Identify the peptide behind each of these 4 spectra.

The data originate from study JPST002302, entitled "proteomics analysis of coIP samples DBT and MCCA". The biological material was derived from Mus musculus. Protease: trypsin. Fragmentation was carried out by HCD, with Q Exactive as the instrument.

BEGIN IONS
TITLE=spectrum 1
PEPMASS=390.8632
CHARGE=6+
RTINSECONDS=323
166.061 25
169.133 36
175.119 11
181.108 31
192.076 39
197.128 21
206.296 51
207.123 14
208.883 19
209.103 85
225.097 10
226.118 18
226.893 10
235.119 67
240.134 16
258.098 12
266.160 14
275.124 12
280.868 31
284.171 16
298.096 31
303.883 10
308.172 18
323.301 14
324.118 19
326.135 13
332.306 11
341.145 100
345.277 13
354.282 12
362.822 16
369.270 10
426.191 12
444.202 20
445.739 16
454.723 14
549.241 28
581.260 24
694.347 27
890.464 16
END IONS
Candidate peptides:
1. VAHPQDPHHSSEKPVIHC[Carbamidomethyl]HK - 90%
Formula: C101H154N34O29S
Intensity explained: 17%
Ions assigned: y2-18 at 266.160, y2 at 284.171, b3 at 308.172, y3-18 at 426.191, y3 at 444.202, y7(2+) at 445.739, y4 at 581.260, y5 at 694.347, y7 at 890.464

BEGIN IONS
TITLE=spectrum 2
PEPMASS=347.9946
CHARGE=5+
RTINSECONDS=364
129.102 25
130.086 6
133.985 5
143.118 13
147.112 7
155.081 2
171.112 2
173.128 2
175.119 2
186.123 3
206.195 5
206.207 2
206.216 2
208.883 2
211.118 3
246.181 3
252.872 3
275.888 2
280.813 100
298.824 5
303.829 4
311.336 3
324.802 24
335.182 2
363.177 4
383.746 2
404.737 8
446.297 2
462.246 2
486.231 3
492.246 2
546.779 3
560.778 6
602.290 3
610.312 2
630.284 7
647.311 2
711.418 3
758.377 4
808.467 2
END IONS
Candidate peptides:
1. AVAREESGKPGAHVTVK - 90%
Formula: C74H126N24O24
Intensity explained: 25%
Ions assigned: y1-18 at 129.102, y1-17 at 130.086, a2 at 143.118, y1 at 147.112, b2 at 171.112, y2 at 246.181, y8(2+) at 404.737, y4 at 446.297, y7 at 711.418, y8 at 808.467

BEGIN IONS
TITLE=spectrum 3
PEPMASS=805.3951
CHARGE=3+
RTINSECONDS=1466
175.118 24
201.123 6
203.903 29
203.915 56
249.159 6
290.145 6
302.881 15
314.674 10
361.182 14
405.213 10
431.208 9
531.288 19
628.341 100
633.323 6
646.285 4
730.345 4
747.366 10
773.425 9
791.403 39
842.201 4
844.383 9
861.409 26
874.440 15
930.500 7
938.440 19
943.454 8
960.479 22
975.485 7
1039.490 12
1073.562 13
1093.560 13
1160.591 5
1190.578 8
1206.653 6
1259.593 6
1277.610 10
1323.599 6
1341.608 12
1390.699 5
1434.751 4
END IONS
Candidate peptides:
1. [Acetyl]-KDLYANNVLSGGTTM[Oxidation]YPGIADR - 90%
2. K[Acetyl]DLYANNVLSGGTTM[Oxidation]YPGIADR - 10%
Formula: C104H164N28O36S
Intensity explained: 71%
Ions assigned for the first candidate: y1 at 175.118, internal-LS at 201.123, y2 at 290.145, y6(2+) at 314.674, y3 at 361.182, b7(2+) at 431.208, y5 at 531.288, y6 at 628.341, b5 at 633.323, b6-17 at 730.345, b6 at 747.366, y7 at 791.403, b7-17 at 844.383, b7 at 861.409, y8-64 at 874.440, y8 at 938.440, b8-17 at 943.454, b8 at 960.479, y9-64 at 975.485, y9 at 1039.490, b9 at 1073.562, b10 at 1160.591, y12-64 at 1190.578, y13-64 at 1277.610, y13-18 at 1323.599, y13 at 1341.608, y14-64 at 1390.699

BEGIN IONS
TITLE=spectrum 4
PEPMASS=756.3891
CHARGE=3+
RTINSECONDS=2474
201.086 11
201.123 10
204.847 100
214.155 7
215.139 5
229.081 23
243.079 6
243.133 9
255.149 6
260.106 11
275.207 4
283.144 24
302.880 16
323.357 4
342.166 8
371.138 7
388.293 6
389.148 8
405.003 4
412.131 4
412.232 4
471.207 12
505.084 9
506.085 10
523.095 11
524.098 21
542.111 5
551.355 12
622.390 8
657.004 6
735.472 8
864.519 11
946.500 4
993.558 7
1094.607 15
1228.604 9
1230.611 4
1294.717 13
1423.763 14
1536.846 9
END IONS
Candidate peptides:
1. TDLEMQIESLNEELAYLKK - 90%
Formula: C99H163N23O35S
Intensity explained: 12%
Ions assigned: y2 at 275.207, y3 at 388.293, y4 at 551.355, y5 at 622.390, y6 at 735.472, y7 at 864.519, y8 at 993.558